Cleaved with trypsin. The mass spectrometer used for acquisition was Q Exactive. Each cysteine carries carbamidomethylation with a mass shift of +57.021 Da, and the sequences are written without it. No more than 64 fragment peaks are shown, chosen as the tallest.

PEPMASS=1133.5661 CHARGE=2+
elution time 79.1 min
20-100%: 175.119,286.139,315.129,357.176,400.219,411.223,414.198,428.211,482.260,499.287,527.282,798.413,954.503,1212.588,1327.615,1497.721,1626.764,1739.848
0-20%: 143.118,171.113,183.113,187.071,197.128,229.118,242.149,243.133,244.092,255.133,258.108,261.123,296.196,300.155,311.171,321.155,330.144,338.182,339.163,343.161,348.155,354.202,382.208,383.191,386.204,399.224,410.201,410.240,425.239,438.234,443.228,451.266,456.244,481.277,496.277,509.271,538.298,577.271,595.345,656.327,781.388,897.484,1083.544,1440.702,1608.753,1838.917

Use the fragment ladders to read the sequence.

The neutral mass calculated from the precursor m/z 1133.5661 and charge 2+ is 2265.118 Da.

y ladder as read from the C-terminus, with water plus a proton (19.018) as the base:
y1 175.119: +156.101 = R
y2 338.182: +163.063 = Y
y3 451.266: +113.084 = L/I
y4 538.298: +87.032 = S
y6 798.413: +260.115 = a mass that would fit L/I + M(+15.99), or P + Y
y7 897.484: +99.071 = V
y8 954.503: +57.019 = G
y9 1083.544: +129.041 = E
y10 1212.588: +129.044 = E
y11 1327.615: +115.027 = D
y12 1440.702: +113.087 = L/I
y13 1497.721: +57.019 = G
y14 1626.764: +129.043 = E
y15 1739.848: +113.084 = L/I
y16 1838.917: +99.069 = V
Gap from the last y ion to MH+: 427.21 = residues not identified by this step

b series, read from the N-terminus, beginning at a proton (1.007):
b(n) 242.149: +241.142 = a mass that would fit L/I + Q
b(n) 357.176: +115.027 = D
b(n) 428.211: +71.035 = A
b(n) 527.282: +99.071 = V

Combined: (241.142 Da)DAVLEGLDEEGV(260.115 Da)SLYR. These steps give only the mass of each gap. L is written for L/I.

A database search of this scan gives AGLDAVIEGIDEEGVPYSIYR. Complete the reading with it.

The gap of 241.142 is AGL, calculated 241.143.
The gap of 260.115 is PY, calculated 260.116.
Its calculated mass is 2265.116 Da, and the precursor gives 2265.118.

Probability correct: 99%
Ion assignments:
175.119: y1
338.182: y2
451.266: y3
538.298: y4
798.413: y6
897.484: y7
954.503: y8
1083.544: y9
1212.588: y10
1327.615: y11
1440.702: y12
1497.721: y13
1626.764: y14
1739.848: y15
1838.917: y16
242.149: b3
357.176: b4
428.211: b5
527.282: b6
321.155: y2-17
781.388: y6-17
1608.753: y14-18
339.163: b4-18
410.201: b5-18
509.271: b6-18
400.219: a5
499.287: a6
143.118: int(GL-28)
171.113: int(GL)
187.071: int(DA)
197.128: int(VP)
229.118: int(LD)
243.133: int(IE)
261.123: int(PY)
286.139: int(GLD)
300.155: int(LDA)
330.144: int(PYS-18)
348.155: int(PYS)
383.191: int(EGVP)
399.224: int(LDAV)